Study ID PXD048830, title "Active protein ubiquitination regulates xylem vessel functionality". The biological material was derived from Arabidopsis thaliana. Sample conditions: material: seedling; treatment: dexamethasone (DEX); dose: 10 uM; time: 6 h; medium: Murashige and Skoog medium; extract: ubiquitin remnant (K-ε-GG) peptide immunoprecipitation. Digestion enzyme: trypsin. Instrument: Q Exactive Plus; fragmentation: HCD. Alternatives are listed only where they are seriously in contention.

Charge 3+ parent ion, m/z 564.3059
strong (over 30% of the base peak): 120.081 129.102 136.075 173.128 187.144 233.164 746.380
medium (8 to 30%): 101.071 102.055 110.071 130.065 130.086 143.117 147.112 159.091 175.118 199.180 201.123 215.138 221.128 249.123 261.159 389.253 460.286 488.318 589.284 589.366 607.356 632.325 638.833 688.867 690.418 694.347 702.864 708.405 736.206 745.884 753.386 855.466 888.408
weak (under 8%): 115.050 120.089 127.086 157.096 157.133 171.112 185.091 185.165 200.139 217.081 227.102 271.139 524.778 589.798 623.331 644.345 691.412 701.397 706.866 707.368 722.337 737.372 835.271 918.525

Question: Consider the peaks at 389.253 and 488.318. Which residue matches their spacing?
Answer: Peak-to-peak difference 99.065; matches valine (V), residue mass 99.068.

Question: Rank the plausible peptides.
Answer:
1. FLQGPETDLTTVK(gg)K | confident, 99%

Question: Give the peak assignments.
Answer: 120.08 [immonium F]; 129.10 [y1-H2O]; 233.16 [a2]; 101.07 [immonium Q]; 389.25 [y2]; 690.42 [y5]; 147.11 [y1]; 589.37 [y4]; 102.06 [immonium E]; 261.16 [b2]; 130.09 [y1-NH3]; 888.41 [b8]; 488.32 [y3]; 707.37 [y12-NH3^2]; 623.33 [y10^2]; 706.87 [y12-H2O^2]; 918.53 [y7]

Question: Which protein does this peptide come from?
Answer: Phototropin-1 (PHOT1, O48963), residues 514 to 527; the same sequence is also encoded elsewhere (other genes: 3).

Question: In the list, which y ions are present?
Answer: y1, y2, y3, y4, y5, y7 and y10.

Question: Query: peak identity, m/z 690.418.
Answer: It is y5 at m/z 690.418: the last 5 residues (TTVKK), charge 1+.

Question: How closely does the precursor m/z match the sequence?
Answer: Theoretical m/z 564.3052; mass error +1.3 ppm.